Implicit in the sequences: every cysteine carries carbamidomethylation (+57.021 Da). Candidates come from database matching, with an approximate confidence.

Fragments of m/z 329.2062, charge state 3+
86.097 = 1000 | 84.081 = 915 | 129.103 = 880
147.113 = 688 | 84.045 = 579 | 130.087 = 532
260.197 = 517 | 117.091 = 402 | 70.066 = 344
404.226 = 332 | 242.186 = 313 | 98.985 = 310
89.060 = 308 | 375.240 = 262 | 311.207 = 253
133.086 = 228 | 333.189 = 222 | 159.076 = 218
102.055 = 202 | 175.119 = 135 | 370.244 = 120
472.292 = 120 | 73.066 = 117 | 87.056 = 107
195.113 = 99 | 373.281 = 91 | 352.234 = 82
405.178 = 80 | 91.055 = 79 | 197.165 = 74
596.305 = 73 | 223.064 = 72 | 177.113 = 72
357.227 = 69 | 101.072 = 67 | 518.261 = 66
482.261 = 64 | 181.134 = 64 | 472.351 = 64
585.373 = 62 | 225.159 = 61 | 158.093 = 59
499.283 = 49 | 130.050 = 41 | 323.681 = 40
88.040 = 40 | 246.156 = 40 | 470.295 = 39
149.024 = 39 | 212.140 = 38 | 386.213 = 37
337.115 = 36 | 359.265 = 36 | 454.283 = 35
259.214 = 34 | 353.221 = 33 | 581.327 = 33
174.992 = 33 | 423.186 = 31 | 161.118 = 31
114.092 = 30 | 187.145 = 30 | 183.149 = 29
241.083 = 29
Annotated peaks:
- 86.097: imm. L/I
- 84.081: imm. K-NH3
- 129.103: y1-H2O+
- 147.113: y1+
- 84.045: imm. E-H2O
- 130.087: y1-NH3+
- 260.197: y2+
- 242.186: b2+
- 102.055: imm. E
- 370.244: b3+
- 87.056: imm. N
- 373.281: y3+
- 352.234: b3-H2O+
- 596.305: b5-NH3+
- 177.113: b3-NH3++
- 101.072: imm. Q
- 482.261: b4-NH3+
- 225.159: b2-NH3+
- 499.283: b4+
- 470.295: y4-NH3+
- 353.221: b3-NH3+
- 187.145: y3++
Match: KLQENLLK (confidence 0.99)
Mods: none
Chemical formula: C44H80N12O13
Precursor error: -0.0 ppm
Explained intensity: 58%
Bonds covered: 6 of 7
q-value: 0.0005
Likely also present: KFVPLASAR, charge 3, m/z 330.20; its peaks: y1+ 175.119, y2+ 246.156, y3+ 333.189, b3+ 375.240, y4+ 404.226, b4+ 472.292, b5+ 585.373

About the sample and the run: Bacterial cell lysates digested with trypsin, with phosphopeptide analysis; LC-MS/MS on Q Exactive and TripleTOF 5600 instruments. The proteins underwent trypsin digestion.